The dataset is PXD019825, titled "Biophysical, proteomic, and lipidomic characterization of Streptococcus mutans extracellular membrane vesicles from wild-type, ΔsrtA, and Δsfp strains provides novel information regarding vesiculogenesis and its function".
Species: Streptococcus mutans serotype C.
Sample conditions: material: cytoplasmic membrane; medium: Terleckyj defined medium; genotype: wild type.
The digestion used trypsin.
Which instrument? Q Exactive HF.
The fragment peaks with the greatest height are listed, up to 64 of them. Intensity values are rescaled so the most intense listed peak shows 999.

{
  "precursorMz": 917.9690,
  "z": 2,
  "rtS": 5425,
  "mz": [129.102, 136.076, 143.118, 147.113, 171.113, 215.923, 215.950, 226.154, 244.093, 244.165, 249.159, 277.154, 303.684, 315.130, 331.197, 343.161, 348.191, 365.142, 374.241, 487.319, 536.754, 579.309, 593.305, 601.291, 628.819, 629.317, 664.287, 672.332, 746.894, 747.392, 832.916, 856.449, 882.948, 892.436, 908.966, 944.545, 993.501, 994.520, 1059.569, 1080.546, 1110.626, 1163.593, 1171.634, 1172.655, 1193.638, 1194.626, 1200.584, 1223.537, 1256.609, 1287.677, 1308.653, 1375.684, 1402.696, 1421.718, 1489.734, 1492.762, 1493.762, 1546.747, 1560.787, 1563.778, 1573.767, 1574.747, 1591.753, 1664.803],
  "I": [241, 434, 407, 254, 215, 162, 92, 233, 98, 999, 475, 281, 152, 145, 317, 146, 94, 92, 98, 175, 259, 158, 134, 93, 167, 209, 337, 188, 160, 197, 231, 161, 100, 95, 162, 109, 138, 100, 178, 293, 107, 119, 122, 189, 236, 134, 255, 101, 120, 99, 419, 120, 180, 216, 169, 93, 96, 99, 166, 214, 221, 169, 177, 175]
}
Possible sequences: no confident match